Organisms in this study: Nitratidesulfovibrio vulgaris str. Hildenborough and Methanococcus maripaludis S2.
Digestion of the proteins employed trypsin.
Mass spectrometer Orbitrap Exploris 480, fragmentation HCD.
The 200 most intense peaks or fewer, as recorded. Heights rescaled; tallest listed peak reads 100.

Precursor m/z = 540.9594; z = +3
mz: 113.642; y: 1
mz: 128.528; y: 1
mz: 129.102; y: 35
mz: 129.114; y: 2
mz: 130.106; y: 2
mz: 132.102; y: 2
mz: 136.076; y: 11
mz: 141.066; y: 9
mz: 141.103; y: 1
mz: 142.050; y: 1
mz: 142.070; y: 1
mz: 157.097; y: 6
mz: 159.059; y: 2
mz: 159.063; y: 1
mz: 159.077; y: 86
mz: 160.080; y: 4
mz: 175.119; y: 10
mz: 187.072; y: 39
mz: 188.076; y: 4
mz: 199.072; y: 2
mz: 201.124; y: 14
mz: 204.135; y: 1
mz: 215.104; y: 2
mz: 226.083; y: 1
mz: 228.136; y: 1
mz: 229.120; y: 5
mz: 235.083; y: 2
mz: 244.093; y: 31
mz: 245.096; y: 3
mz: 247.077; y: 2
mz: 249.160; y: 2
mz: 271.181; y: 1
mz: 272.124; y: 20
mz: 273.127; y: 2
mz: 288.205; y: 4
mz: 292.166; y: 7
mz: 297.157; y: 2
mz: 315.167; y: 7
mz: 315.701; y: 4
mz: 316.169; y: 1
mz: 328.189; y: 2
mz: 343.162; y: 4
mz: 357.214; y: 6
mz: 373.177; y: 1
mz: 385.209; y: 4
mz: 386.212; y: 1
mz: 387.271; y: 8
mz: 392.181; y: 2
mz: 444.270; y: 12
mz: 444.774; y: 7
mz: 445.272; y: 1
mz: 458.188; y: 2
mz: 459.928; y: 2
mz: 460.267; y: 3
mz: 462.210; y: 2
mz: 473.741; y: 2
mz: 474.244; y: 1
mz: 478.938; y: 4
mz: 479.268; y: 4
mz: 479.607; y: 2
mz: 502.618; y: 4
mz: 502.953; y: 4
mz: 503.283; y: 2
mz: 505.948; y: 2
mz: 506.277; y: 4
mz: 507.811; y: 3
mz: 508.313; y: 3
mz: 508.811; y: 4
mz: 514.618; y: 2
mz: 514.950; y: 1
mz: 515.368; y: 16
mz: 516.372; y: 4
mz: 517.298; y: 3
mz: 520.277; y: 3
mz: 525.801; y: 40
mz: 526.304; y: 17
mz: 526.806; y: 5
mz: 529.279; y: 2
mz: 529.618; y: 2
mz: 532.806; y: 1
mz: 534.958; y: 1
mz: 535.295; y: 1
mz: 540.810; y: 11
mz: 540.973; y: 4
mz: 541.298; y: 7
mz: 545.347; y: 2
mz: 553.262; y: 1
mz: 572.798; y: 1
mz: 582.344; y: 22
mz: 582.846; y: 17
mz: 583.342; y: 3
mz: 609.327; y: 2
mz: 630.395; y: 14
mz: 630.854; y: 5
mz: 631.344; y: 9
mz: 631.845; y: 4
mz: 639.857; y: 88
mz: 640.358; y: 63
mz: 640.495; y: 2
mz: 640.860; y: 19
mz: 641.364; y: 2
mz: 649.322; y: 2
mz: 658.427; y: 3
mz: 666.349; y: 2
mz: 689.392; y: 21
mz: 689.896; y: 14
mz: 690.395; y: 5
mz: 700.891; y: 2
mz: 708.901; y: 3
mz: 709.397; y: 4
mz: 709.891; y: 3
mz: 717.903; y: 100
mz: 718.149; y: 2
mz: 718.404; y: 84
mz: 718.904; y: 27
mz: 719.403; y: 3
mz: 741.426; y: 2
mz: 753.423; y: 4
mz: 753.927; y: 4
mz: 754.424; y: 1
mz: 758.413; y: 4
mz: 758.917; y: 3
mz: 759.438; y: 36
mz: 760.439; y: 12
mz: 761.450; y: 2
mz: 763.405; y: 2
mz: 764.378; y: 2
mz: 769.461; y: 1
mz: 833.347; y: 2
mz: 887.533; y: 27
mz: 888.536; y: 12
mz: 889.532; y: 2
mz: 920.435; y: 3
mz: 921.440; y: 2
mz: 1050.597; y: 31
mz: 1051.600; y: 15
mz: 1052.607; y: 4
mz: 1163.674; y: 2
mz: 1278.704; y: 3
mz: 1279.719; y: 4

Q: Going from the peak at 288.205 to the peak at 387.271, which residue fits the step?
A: That is a gap of 99.066, so it matches valine (V) (residue mass 99.068).

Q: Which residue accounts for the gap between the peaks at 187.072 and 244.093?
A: With a residue mass of 57.021, glycine (G) matches the gap of 57.021.

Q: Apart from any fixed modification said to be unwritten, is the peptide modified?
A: Modifications to report: none.

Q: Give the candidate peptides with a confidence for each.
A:
1. DAGVDIYKEDKVIR	99%

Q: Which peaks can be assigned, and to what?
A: [(129.10, "internal GV-CO"), (129.11, "Imm-R"), (130.11, "internal GV-CO 13C"), (136.08, "Imm-Y"), (157.10, "internal GV"), (159.08, "a2"), (160.08, "a2 13C"), (175.12, "y1"), (187.07, "b2"), (188.08, "b2 13C"), (201.12, "internal DI-CO"), (215.10, "internal VD"), (226.08, "b3-H2O"), (228.14, "internal AGV"), (229.12, "internal DI"), (244.09, "b3"), (245.10, "b3 13C"), (271.18, "y2-NH3"), (272.12, "internal GVD"), (273.13, "internal GVD 13C"), (288.21, "y2"), (292.17, "internal YK"), (315.17, "a4"), (315.70, "y5++"), (316.17, "a4 13C"), (328.19, "internal VDI"), (343.16, "b4"), (385.21, "internal GVDI"), (386.21, "internal GVDI 13C"), (387.27, "y3"), (392.18, "internal DIY"), (444.27, "y7++"), (444.77, "y7++ 13C"), (445.27, "y7++ 13C2"), (458.19, "b5"), (459.93, "y11+++"), (460.27, "y11+++ 13C"), (478.94, "y12+++"), (479.27, "y12+++ 13C"), (502.62, "y13+++"), (502.95, "y13+++ 13C"), (503.28, "y13+++ 13C2"), (515.37, "y4"), (516.37, "y4 13C"), (520.28, "internal DIYK"), (525.80, "y8++"), (526.30, "y8++ 13C"), (526.81, "y8++ 13C2"), (534.96, "precursor-H2O+++"), (535.30, "precursor-H2O+++ 13C"), (553.26, "b6-H2O"), (582.34, "y9++"), (582.85, "y9++ 13C"), (583.34, "y9++ 13C2"), (630.40, "y5"), (630.85, "y10-H2O++"), (631.34, "y10-NH3++"), (631.85, "y10-NH3++ 13C"), (639.86, "y10++"), (640.36, "y10++ 13C"), (640.86, "y10++ 13C2"), (641.36, "y10++ 13C3"), (689.39, "y11++"), (689.90, "y11++ 13C"), (690.40, "y11++ 13C2"), (708.90, "y12-H2O++"), (709.40, "y12-H2O++ 13C"), (717.90, "y12++"), (718.40, "y12++ 13C"), (718.90, "y12++ 13C2"), (719.40, "y12++ 13C3"), (741.43, "y6-H2O"), (753.42, "y13++"), (753.93, "y13++ 13C"), (754.42, "y13++ 13C2"), (759.44, "y6"), (760.44, "y6 13C"), (887.53, "y7"), (888.54, "y7 13C"), (889.53, "y7 13C2"), (1050.60, "y8"), (1051.60, "y8 13C"), (1052.61, "y8 13C2"), (1163.67, "y9"), (1278.70, "y10")]